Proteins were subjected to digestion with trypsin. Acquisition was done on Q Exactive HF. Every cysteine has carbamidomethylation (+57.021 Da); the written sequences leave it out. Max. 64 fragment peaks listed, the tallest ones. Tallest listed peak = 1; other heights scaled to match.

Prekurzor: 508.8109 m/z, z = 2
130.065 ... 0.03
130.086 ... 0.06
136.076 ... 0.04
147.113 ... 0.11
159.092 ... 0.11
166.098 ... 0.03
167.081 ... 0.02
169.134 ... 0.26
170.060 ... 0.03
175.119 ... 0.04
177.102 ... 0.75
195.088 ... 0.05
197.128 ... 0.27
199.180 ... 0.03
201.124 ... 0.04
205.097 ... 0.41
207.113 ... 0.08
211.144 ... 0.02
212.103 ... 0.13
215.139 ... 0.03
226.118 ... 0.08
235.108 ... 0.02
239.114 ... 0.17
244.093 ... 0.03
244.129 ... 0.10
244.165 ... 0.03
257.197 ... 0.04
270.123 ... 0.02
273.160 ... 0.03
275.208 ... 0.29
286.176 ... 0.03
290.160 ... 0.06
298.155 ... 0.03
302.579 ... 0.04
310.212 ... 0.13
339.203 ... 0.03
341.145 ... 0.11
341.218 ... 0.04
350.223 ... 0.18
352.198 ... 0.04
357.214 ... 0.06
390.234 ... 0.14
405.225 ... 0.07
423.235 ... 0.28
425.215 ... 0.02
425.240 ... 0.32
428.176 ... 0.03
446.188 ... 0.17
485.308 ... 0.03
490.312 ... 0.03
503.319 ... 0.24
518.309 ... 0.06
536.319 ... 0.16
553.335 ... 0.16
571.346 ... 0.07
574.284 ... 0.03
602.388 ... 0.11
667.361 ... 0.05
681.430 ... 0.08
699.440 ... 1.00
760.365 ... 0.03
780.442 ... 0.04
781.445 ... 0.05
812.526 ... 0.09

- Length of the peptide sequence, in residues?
  The peptide is 9 residues long.

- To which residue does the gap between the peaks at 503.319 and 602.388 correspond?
  Observed 99.069, residue mass 99.068, matched to valine (V).

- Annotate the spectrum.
  y1 +K = 147.113, y2 +K = 275.208, y3 +D = 390.234, y4 +L = 503.319, y5 +V = 602.388, y6 +P = 699.440, y6^2 = 350.223, y7 +L = 812.526, b2 +GF = 205.097, y1-NH3 = 130.086, y2-H2O = 257.197, y4-H2O = 485.308, y6-H2O = 681.430, y6-H2O^2 = 341.218, a2 = 177.102, internal PV-CO = 169.134, internal PV = 197.128, internal LP = 211.144, internal DK = 244.129, internal LPV = 310.212, internal LDK = 357.214, internal PVLD = 425.240, internal PVLDK = 553.335

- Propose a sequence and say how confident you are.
  GFLPVLDKK - 0.99

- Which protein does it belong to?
  PsbP C-terminal domain-containing protein (KK1_027434, A0A151S7E6), residues 68 to 76.

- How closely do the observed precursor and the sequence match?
  Calc. m/z 508.8106, error +0.6 ppm.